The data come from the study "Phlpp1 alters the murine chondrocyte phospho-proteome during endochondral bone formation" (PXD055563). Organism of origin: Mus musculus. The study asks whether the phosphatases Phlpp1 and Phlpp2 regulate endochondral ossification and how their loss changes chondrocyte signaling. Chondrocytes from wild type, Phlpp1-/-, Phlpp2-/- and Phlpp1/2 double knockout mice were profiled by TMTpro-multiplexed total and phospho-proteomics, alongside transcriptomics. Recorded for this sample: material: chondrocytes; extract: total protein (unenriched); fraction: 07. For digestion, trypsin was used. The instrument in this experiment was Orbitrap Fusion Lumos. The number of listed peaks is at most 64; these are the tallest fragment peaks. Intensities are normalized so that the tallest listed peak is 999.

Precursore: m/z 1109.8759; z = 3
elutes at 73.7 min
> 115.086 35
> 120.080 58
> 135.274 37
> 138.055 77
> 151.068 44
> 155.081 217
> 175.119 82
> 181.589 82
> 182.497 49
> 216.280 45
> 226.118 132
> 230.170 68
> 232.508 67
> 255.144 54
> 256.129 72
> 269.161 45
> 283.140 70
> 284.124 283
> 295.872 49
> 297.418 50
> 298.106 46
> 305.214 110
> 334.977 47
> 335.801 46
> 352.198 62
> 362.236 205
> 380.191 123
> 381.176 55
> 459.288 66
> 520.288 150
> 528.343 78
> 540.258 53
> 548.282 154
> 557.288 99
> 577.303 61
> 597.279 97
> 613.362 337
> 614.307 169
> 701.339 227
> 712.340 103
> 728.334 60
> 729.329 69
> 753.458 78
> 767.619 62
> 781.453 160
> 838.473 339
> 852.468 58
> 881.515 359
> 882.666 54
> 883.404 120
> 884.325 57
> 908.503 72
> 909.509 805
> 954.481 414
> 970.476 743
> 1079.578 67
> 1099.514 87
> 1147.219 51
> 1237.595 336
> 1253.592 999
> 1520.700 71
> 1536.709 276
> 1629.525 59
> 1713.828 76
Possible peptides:
1) [TMTpro]-GPPGPAGAPGPQGFQGNPGEPGEP[Oxidation]GVSGPMGPR [60%]
2) [TMTpro]-GPPGPAGAP[Oxidation]GPQGFQGNPGEPGEPGVSGPMGPR [15%]
3) [TMTpro]-GPPGPAGAPGPQGFQGNPGEP[Oxidation]GEPGVSGPMGPR [5%]
The site of the modification is ambiguous.
Protein: Collagen alpha-1(II) chain (Col2a1, P28481)
Residues: 210-242
Organism: Mus musculus
Neutral mass: 3326.606 Da
Annotated peaks, taking the likeliest candidate:
> 115.086 35 ?
> 120.080 58 immonium F
> 135.274 37 ?
> 138.055 77 ?
> 151.068 44 ?
> 155.081 217 int. PG
> 175.119 82 y1
> 181.589 82 ?
> 182.497 49 ?
> 216.280 45 ?
> 226.118 132 int. PQ
> 230.170 68 ?
> 232.508 67 ?
> 255.144 54 y2-17
> 256.129 72 ?
> 269.161 45 ?
> 283.140 70 int. GPQ
> 284.124 283 int. PGE
> 295.872 49 ?
> 297.418 50 ?
> 298.106 46 ?
> 305.214 110 whole tag
> 334.977 47 ?
> 335.801 46 ?
> 352.198 62 ?
> 362.236 205 b1
> 380.191 123 int. PGPQ
> 381.176 55 int. PGEP
> 459.288 66 b2
> 520.288 150 ?
> 528.343 78 a3
> 540.258 53 y5-17
> 548.282 154 ?
> 557.288 99 y5
> 577.303 61 ?
> 597.279 97 y6-17
> 613.362 337 b4
> 614.307 169 y6
> 701.339 227 y7
> 712.340 103 ?
> 728.334 60 ?
> 729.329 69 ?
> 753.458 78 a6
> 767.619 62 ?
> 781.453 160 b6
> 838.473 339 b7
> 852.468 58 ?
> 881.515 359 a8
> 882.666 54 ?
> 883.404 120 ?
> 884.325 57 ?
> 908.503 72 ?
> 909.509 805 b8
> 954.481 414 ?
> 970.476 743 y10
> 1079.578 67 ?
> 1099.514 87 y11
> 1147.219 51 ?
> 1237.595 336 ?
> 1253.592 999 y13
> 1520.700 71 ?
> 1536.709 276 y16
> 1629.525 59 ?
> 1713.828 76 ?